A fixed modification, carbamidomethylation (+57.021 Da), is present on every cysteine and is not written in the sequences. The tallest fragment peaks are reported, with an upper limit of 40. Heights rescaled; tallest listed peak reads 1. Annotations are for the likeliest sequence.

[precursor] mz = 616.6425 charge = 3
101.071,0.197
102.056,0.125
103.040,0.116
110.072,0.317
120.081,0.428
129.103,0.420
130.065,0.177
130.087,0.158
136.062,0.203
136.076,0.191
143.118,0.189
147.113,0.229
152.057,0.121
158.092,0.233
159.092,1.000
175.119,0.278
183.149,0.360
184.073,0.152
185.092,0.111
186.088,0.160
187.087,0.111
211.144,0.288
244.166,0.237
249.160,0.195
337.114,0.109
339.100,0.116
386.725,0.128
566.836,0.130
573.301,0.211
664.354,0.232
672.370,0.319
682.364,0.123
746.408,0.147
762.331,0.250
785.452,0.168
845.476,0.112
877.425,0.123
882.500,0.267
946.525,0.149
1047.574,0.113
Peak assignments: {"147.113": "y1 +K", "244.166": "y2 +P", "573.301": "y5 +SNQ", "672.370": "y6 +V", "785.452": "y7 +L", "882.500": "y8 +P", "129.103": "y1-H2O", "130.087": "y1-NH3", "682.364": "b7-H3PO4", "762.331": "b7-H2O", "101.071": "immonium Q", "159.092": "immonium W"}
Suggested sequence: RLS[Phospho]NAGTWPLVSNQPK (prob. 70%) or RLSNAGT[Phospho]WPLVSNQPK (prob. 15%)
Too few site-determining ions to place the modification firmly.
Source protein: F-box domain-containing protein (NCU07425, V5IPT5); Protein positions: 946-961; Protein's organism: Neurospora crassa

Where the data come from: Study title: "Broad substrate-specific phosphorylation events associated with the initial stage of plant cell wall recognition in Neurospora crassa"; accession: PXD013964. The biological material was derived from Neurospora crassa. enzyme=trypsin. Which instrument? Q Exactive.